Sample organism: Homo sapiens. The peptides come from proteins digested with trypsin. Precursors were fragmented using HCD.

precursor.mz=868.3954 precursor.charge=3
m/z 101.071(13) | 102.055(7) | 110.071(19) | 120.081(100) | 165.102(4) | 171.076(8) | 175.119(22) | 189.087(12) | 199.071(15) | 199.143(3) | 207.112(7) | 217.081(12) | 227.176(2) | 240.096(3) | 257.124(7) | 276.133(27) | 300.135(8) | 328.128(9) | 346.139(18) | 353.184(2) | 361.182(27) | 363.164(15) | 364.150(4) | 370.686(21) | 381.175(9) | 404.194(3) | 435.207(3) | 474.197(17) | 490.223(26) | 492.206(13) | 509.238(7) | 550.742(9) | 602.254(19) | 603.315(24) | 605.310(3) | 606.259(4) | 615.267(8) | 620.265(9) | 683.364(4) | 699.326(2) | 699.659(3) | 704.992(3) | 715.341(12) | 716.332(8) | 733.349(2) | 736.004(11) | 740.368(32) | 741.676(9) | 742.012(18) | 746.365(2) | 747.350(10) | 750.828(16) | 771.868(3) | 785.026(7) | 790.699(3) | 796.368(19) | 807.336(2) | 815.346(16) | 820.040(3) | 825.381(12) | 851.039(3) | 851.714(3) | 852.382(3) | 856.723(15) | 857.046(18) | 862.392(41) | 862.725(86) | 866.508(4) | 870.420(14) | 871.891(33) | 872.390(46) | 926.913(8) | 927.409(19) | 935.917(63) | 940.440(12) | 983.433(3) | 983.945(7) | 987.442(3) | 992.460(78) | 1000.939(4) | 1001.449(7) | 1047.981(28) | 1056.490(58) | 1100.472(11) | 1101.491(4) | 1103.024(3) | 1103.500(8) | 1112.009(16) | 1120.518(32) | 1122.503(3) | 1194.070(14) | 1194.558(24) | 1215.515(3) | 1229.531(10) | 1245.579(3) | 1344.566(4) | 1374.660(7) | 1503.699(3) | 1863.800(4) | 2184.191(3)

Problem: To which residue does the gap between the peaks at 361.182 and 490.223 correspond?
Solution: The spacing of 129.041 matches glutamate (E), whose residue mass is 129.043.

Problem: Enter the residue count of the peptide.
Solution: Number of residues: 21.

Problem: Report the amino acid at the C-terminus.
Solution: Arginine, i.e. R.

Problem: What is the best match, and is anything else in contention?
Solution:
1) ESFQQLQLERDEC[Carbamidomethyl]AEHIEGER, probability 99%

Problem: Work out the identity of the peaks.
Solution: 101.071 -> immonium Q | 102.055 -> a_1 | 110.071 -> immonium H | 120.081 -> immonium F | 175.119 -> y_1 | 189.087 -> a_2 | 199.071 -> b_2-H2O | 217.081 -> b_2 | 257.124 -> int(QQ) | 276.133 -> int(FQ) | 346.139 -> b_3-H2O | 361.182 -> y_3 | 363.164 -> int(SFQ) | 364.150 -> b_3 | 370.686 -> y_6++ | 404.194 -> int(FQQ) | 435.207 -> y_7++ | 474.197 -> b_4-H2O | 490.223 -> y_4 | 492.206 -> b_4 | 550.742 -> y_9++ | 602.254 -> b_5-H2O | 603.315 -> y_5 | 606.259 -> y_10-H2O++ | 615.267 -> y_10++ | 620.265 -> b_5 | 715.341 -> b_6-H2O | 716.332 -> b_6-NH3 | 733.349 -> b_6 | 740.368 -> y_6 | 747.350 -> y_18+++ | 750.828 -> y_12++ | 796.368 -> y_19+++ | 815.346 -> y_13++ | 825.381 -> y_20+++ | 852.382 -> y_7-NH3 | 862.392 -> p-H2O+++ | 862.725 -> p-NH3+++ | 871.891 -> y_14++ | 872.390 -> y_14++ 13C | 926.913 -> y_15-H2O++ | 927.409 -> y_15-NH3++ | 935.917 -> y_15++ | 940.440 -> y_8 | 983.945 -> y_16-NH3++ | 992.460 -> y_16++ | 1000.939 -> b_16++ | 1001.449 -> b_16++ 13C | 1047.981 -> y_17-NH3++ | 1056.490 -> y_17++ | 1100.472 -> y_9 | 1112.009 -> y_18-NH3++ | 1120.518 -> y_18++ | 1194.070 -> y_19++ | 1229.531 -> y_10 | 1374.660 -> b_11 | 1503.699 -> b_12 | 1863.800 -> b_15